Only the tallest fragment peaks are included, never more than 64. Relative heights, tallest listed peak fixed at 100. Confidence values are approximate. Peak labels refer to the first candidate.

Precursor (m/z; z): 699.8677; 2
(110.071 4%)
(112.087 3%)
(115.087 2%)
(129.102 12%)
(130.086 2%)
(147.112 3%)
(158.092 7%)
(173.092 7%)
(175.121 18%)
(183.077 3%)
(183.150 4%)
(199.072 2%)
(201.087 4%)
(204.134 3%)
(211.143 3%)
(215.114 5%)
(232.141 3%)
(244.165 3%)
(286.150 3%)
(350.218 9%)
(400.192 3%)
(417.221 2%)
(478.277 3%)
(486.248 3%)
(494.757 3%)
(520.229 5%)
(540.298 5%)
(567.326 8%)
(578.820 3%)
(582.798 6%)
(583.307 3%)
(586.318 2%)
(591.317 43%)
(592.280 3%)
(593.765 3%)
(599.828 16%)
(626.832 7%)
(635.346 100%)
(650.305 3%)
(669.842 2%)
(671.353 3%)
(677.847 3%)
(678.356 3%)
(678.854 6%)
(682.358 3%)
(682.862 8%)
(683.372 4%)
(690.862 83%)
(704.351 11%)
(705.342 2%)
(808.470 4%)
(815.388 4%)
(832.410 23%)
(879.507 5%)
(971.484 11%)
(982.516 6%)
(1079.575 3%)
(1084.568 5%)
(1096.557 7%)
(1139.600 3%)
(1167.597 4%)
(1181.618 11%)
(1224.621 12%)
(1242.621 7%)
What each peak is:
| m/z | ion |
|---|---|
| 175.121 | y1 +R |
| 232.141 | y2 +G |
| 417.221 | y4 +NA |
| 520.229 | y5 +C |
| 704.351 | y7 +LA |
| 832.410 | y8 +Q |
| 494.757 | y9^2 +R |
| 599.828 | y11^2 +PL |
| 635.346 | y12^2 +A |
| 201.087 | b2 +EA |
| 567.326 | b5 +PLR |
| 808.470 | b7 +QL |
| 879.507 | b8 +A |
| 982.516 | b9 +C |
| 1096.557 | b10 +N |
| 1167.597 | b11 +A |
| 1224.621 | b12 +G |
| 158.092 | y1-NH3 |
| 215.114 | y2-NH3 |
| 286.150 | y3-NH3 |
| 400.192 | y4-NH3 |
| 815.388 | y8-NH3 |
| 971.484 | y9-NH3 |
| 486.248 | y9-NH3^2 |
| 1084.568 | y10-NH3 |
| 1181.618 | y11-NH3 |
| 591.317 | y11-NH3^2 |
| 626.832 | y12-NH3^2 |
| 183.077 | b2-H2O |
| 678.356 | b6-NH3 |
| 173.092 | a2 |
| 1139.600 | a11 |
| 690.862 | parent-H2O^2 |
| 183.150 | internal PL-CO |
| 211.143 | internal PL |
| 112.087 | R-NH3 immonium |
Best match: EAPLRQLACNAGR (99%)
Modified residues: none | Theoretical neutral mass: 1397.7198 Da | Mass error: +0.8 ppm | Intensity explained: 79% | Bond coverage: 11 of 12 | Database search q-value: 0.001 | Taxon: Akkermansia muciniphila | Observed mass: 1397.721 Da | Stretches of unproven order: P3-L4

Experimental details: Sample: Akkermansia muciniphila ATCC BAA-835. Sample details: strain: MucT (ATCC BAA-835); material: cells; medium: basal medium; treatment: vehicle control; time: 21 h. Proteins were digested with trypsin. The peptide ions were fragmented by HCD; the mass spectrometer was Orbitrap Exploris 480.